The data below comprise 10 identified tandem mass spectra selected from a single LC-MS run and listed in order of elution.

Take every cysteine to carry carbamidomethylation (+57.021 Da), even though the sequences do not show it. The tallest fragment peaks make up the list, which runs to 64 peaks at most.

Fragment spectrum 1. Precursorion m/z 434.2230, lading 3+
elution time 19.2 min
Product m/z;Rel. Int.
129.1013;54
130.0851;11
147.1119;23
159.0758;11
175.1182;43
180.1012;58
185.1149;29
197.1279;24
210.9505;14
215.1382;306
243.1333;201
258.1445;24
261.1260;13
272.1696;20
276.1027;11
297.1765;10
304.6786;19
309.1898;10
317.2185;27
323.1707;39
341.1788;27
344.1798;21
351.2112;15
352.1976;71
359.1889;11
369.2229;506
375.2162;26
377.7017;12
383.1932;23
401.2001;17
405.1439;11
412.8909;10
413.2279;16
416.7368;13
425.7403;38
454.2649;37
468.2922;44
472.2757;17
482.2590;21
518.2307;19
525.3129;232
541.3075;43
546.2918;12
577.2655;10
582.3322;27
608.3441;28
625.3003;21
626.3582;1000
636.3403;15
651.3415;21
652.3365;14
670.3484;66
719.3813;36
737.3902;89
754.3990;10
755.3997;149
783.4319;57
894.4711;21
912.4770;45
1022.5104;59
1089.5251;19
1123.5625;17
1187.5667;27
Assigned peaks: [(147.1119, "y(1) +K"), (317.2185, "y(3) +GI"), (541.3075, "y(5) +SH"), (670.3484, "y(6) +E"), (783.4319, "y(7) +I"), (912.4770, "y(8) +E"), (1187.5667, "y(10) +M[Oxidation]Q"), (261.1260, "b(2) +IM[Oxidation]"), (518.2307, "b(4) +QE"), (129.1013, "y(1)-H2O"), (130.0851, "y(1)-NH3"), (652.3365, "y(6)-H2O"), (894.4711, "y(8)-H2O"), (197.1279, "b(2)-CH4SO"), (412.8909, "prec-CH4SO 3+")]
Likeliest peptide: IM[Oxidation]QEIESHGIK
Match confidence: probable
PTMs: oxidation on M2; Precursor mass error: -1.6 ppm; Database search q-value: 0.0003; Source protein: Septin-1 (Septin1, P42207); Residues the ladder does not order: S7-H8, G9-I10

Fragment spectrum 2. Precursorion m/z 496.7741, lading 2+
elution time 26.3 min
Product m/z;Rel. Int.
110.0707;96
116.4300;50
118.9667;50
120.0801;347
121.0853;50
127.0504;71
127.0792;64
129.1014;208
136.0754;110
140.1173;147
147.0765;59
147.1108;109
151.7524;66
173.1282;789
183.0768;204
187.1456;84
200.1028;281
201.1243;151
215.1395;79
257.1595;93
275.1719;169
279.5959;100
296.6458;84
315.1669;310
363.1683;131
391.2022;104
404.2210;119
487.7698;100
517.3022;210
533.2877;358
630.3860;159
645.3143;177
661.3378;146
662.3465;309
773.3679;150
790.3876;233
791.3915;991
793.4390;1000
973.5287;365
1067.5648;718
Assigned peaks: [(147.1108, "y(1) +K"), (275.1719, "y(2) +Q"), (404.2210, "y(3) +E"), (517.3022, "y(4) +I"), (630.3860, "y(5) +L"), (793.4390, "y(6) +Y"), (200.1028, "b(2) +AQ"), (363.1683, "b(3) +Y"), (129.1014, "y(1)-H2O"), (257.1595, "y(2)-H2O"), (183.0768, "b(2)-NH3"), (487.7698, "prec-H2O 2+"), (136.0754, "imm. Y")]
Likeliest peptide: AQYLIEQK
Match confidence: secure
PTMs: none; Precursor mass error: -0.2 ppm; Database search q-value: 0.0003; Residues the ladder does not order: A1-Q2

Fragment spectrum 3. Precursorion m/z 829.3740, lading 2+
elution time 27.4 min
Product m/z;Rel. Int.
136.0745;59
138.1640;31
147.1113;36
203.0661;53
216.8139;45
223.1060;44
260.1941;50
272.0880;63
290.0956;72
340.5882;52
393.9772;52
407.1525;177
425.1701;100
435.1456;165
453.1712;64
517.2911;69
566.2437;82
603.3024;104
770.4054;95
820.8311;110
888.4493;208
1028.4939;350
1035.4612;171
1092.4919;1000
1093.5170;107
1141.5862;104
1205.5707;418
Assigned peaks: [(147.1113, "y(1) +K"), (260.1941, "y(2) +L"), (517.2911, "y(4) +QE"), (888.4493, "y(7) +DQQ"), (1035.4612, "y(8) +M[Oxidation]"), (1092.4919, "y(9) +G"), (1205.5707, "y(10) +L"), (603.3024, "y(10) 2+"), (203.0661, "b(2) +SD"), (290.0956, "b(3) +S"), (566.2437, "b(5) +YL"), (1028.4939, "y(9)-CH4SO"), (272.0880, "b(3)-H2O"), (435.1456, "b(4)-H2O"), (136.0745, "imm. Y")]
Likeliest peptide: SDSYLGM[Oxidation]DQQQELK
Match confidence: secure
PTMs: oxidation on M7; Precursor mass error: +2.0 ppm; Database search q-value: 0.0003; Source protein: RE14391p (Sec63, Q9VS57); Residues the ladder does not order: S1-D2, D8-Q10, Q11-E12

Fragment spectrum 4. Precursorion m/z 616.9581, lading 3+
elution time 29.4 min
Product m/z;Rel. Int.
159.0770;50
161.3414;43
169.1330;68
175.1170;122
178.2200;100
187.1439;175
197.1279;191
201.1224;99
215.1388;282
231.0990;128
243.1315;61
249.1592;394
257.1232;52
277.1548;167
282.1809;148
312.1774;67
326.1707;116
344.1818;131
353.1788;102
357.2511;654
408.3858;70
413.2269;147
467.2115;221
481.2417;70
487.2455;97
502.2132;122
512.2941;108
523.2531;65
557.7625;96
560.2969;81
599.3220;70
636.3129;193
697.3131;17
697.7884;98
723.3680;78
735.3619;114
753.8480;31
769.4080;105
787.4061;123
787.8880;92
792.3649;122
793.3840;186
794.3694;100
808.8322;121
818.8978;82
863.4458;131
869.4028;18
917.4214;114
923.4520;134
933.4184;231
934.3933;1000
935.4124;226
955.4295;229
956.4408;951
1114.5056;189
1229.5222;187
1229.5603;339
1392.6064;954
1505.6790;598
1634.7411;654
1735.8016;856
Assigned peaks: [(175.1170, "y(1) +R"), (312.1774, "y(2) +H"), (413.2269, "y(3) +T"), (512.2941, "y(4) +V"), (769.4080, "y(6) +EQ"), (1114.5056, "y(9) +SEE"), (557.7625, "y(9) 2+"), (1229.5222, "y(10) +D"), (1392.6064, "y(11) +Y"), (1505.6790, "y(12) +I"), (1634.7411, "y(13) +E"), (1735.8016, "y(14) +T"), (215.1388, "b(2) +IT"), (344.1818, "b(3) +E"), (735.3619, "b(6) +IYD"), (197.1279, "b(2)-H2O"), (326.1707, "b(3)-H2O"), (933.4184, "b(8)-H2O"), (187.1439, "a(2)"), (201.1224, "int VT"), (231.0990, "int TE"), (249.1592, "int IY-CO"), (277.1548, "int IY")]
Likeliest peptide: ITEIYDSEEEQVTHR
Match confidence: secure
PTMs: none; Precursor mass error: -0.7 ppm; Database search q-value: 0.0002; Source protein: FI01909p (NimC4, Q9V392); Residues the ladder does not order: S7-E9, E10-Q11

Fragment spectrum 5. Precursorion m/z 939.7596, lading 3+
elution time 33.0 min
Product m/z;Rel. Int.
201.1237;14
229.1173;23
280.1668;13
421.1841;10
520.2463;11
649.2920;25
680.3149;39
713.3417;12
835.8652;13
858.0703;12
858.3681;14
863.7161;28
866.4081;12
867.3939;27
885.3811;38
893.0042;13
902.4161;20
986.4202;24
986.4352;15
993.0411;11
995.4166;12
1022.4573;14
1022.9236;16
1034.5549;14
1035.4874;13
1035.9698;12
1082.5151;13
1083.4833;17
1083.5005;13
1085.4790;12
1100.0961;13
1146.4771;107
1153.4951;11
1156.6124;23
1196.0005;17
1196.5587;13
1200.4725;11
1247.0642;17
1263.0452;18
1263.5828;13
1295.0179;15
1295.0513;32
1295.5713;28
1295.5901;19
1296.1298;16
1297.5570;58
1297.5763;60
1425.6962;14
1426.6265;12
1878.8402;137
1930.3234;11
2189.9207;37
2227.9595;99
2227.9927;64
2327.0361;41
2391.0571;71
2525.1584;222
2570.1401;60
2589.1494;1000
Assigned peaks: [(421.1841, "y(4)"), (520.2463, "y(5) +V"), (885.3811, "y(8) +YSD"), (986.4202, "y(9) +T"), (1085.4790, "y(10) +V"), (1297.5763, "y(12) +PD"), (649.2920, "y(12) 2+"), (1425.6962, "y(13) +K"), (713.3417, "y(13) 2+"), (1022.4573, "y(18) 2+"), (1146.4771, "y(20) 2+ +TM[Oxidation]"), (2391.0571, "y(21) +V"), (2589.1494, "y(23) +PT"), (229.1173, "b(2) +ID"), (1878.8402, "y(17)-H2O"), (2227.9927, "y(20)-CH4SO"), (2525.1584, "y(23)-CH4SO"), (858.3681, "b(15)-NH3 2+"), (1083.4833, "b(19)-NH3 2+"), (1247.0642, "b(23)-H2O 2+"), (201.1237, "a(2)")]
Likeliest peptide: IDPTVTM[Oxidation]M[Oxidation]QVEDKPDVTYSDVGGCK
Match confidence: probable
PTMs: oxidation on M7 and oxidation on M8; Precursor mass error: +0.5 ppm; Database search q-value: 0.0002; Source protein: 26S proteasome regulatory subunit 7 (Rpt1, Q7KMQ0); Residues the ladder does not order: I1-D2, P3-T4, T6-M7, M8-D12, P14-D15, Y18-D20, G22-K25

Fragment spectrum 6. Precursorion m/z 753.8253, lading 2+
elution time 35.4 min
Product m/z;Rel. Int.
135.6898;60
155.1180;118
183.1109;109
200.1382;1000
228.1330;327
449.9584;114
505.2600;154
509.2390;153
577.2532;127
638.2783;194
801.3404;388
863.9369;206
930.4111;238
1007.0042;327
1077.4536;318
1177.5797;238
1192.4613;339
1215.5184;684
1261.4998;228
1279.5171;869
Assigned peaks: [(509.2390, "y(4)"), (638.2783, "y(5) +E"), (801.3404, "y(6) +Y"), (1077.4536, "y(8) +FE"), (1192.4613, "y(9) +D"), (1279.5171, "y(10) +S"), (228.1330, "b(2) +NL"), (577.2532, "b(5) +SDF"), (1215.5184, "y(10)-CH4SO"), (1261.4998, "y(10)-H2O"), (200.1382, "a(2)")]
Likeliest peptide: NLSDFEYENTM[Oxidation]K
Match confidence: secure
PTMs: oxidation on M11; Precursor mass error: +1.1 ppm; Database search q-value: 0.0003; Source protein: RE14391p (Sec63, Q9VS57); Residues the ladder does not order: N1-L2, N9-K12

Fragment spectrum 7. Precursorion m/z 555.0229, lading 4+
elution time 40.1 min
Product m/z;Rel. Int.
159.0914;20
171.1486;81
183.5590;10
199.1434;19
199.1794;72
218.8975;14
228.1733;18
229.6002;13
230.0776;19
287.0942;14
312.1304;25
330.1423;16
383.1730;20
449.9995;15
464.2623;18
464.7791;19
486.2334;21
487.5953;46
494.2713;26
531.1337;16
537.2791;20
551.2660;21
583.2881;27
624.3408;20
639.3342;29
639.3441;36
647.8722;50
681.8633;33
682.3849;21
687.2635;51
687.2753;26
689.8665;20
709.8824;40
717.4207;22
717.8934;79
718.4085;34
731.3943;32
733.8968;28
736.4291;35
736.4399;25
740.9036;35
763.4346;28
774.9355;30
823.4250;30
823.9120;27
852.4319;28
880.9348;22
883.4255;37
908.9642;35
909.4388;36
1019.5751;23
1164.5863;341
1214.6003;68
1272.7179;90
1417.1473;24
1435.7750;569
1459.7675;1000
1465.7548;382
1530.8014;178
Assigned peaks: [(1019.5751, "y(8)"), (624.3408, "y(10) 2+ +EV"), (681.8633, "y(11) 2+ +D"), (1459.7675, "y(12) +P"), (1530.8014, "y(13) +A"), (823.4250, "y(14) 2+ +D"), (908.9642, "y(17) 2+ +GGG"), (330.1423, "b(5)"), (687.2635, "b(10)"), (312.1304, "b(5)-H2O"), (383.1730, "b(6)-H2O"), (230.0776, "int GGD")]
Likeliest peptide: AGGGSAGGGDAPDEVHCLHLLVK
Match confidence: probable
PTMs: only the fixed ones; Precursor mass error: -0.9 ppm; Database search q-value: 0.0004; Source protein: Putative peptidyl-prolyl cis-trans isomerase dodo (dod, P54353); Residues the ladder does not order: A1-S5, E14-V15, H16-K23

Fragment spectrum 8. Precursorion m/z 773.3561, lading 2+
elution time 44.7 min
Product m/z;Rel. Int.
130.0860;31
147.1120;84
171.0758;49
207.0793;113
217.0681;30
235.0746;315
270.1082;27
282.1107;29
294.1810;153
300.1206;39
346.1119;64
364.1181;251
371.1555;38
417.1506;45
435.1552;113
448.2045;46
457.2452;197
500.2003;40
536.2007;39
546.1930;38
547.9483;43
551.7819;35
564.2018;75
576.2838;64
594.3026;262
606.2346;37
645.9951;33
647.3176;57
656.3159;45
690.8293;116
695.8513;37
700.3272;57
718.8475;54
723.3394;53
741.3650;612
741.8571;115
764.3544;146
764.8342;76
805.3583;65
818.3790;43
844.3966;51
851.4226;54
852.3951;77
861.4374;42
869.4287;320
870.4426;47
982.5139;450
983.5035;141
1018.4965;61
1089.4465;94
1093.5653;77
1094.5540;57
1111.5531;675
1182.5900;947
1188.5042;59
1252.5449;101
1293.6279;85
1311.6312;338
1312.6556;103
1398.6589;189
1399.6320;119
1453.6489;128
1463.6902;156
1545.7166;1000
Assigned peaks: [(147.1120, "y(1) +K"), (294.1810, "y(2) +F"), (457.2452, "y(3) +Y"), (594.3026, "y(4) +H"), (741.3650, "y(5) +F"), (869.4287, "y(6) +Q"), (982.5139, "y(7) +L"), (1111.5531, "y(8) +E"), (1182.5900, "y(9) +A"), (1311.6312, "y(10) +E"), (656.3159, "y(10) 2+"), (1398.6589, "y(11) +S"), (235.0746, "b(2) +M[Oxidation]S"), (364.1181, "b(3) +E"), (435.1552, "b(4) +A"), (564.2018, "b(5) +E"), (1089.4465, "b(9)"), (1252.5449, "b(10) +Y"), (130.0860, "y(1)-NH3"), (852.3951, "y(6)-NH3"), (1093.5653, "y(8)-H2O"), (1293.6279, "y(10)-H2O"), (647.3176, "y(10)-H2O 2+"), (690.8293, "y(11)-H2O 2+"), (171.0758, "b(2)-CH4SO"), (217.0681, "b(2)-H2O"), (300.1206, "b(3)-CH4SO"), (346.1119, "b(3)-H2O"), (371.1555, "b(4)-CH4SO"), (417.1506, "b(4)-H2O"), (500.2003, "b(5)-CH4SO"), (546.1930, "b(5)-H2O"), (207.0793, "a(2)"), (536.2007, "a(5)"), (764.3544, "prec-H2O 2+"), (764.8342, "prec-NH3 2+")]
Likeliest peptide: M[Oxidation]SEAELQFHYFK
Match confidence: secure
PTMs: oxidation on M1; Precursor mass error: +0.4 ppm; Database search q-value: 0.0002; Residues the ladder does not order: none

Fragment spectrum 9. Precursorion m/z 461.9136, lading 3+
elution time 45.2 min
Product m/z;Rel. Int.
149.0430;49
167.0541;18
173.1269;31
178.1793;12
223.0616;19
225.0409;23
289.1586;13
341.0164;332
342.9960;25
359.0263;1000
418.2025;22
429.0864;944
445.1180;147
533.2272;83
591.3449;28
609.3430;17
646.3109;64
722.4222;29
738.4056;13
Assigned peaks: [(289.1586, "y(2) +NR"), (418.2025, "y(3) +E"), (533.2272, "y(4) +D"), (646.3109, "y(5) +L"), (591.3449, "b(5)"), (738.4056, "b(6) +F")]
Likeliest peptide: KVYSLFLDENR
Match confidence: probable
PTMs: none; Precursor mass error: -0.3 ppm; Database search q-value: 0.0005; Source protein: RuvB-like helicase 2 (rept, Q9V3K3); Residues the ladder does not order: K1-L5, N10-R11

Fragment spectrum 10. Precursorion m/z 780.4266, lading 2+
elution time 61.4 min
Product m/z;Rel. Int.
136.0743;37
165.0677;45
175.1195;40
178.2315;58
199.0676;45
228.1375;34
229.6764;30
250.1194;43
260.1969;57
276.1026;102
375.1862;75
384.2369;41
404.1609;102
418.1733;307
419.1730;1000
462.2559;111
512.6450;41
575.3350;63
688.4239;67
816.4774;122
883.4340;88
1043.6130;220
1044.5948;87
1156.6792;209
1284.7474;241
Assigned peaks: [(260.1969, "y(2) +LK"), (462.2559, "y(4) +SD"), (575.3350, "y(5) +L"), (688.4239, "y(6) +L"), (816.4774, "y(7) +Q"), (1043.6130, "y(9) +NI"), (1156.6792, "y(10) +L"), (1284.7474, "y(11) +Q"), (276.1026, "b(2) +M[Oxidation]Q"), (404.1609, "b(3) +Q")]
Likeliest peptide: M[Oxidation]QQLNIQLLSDLK
Match confidence: secure
PTMs: oxidation on M1; Precursor mass error: -0.1 ppm; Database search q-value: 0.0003; Residues the ladder does not order: M1-Q2, N5-I6, S10-D11, L12-K13

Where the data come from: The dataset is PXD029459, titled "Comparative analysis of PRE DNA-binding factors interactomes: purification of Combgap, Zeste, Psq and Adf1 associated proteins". Sample origin: Drosophila melanogaster. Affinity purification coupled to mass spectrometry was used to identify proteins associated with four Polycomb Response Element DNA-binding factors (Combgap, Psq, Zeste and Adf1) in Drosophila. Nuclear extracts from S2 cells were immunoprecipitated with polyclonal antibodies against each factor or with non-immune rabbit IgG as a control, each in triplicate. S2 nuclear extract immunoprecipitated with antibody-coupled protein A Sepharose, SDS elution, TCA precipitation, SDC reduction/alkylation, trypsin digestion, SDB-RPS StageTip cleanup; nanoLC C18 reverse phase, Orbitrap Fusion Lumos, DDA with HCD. Sample details: strain: S2 cells; material: nuclear extract; extract: immunoprecipitation eluate. Proteins were proteolysed with trypsin. Instrument of acquisition: Orbitrap Fusion Lumos.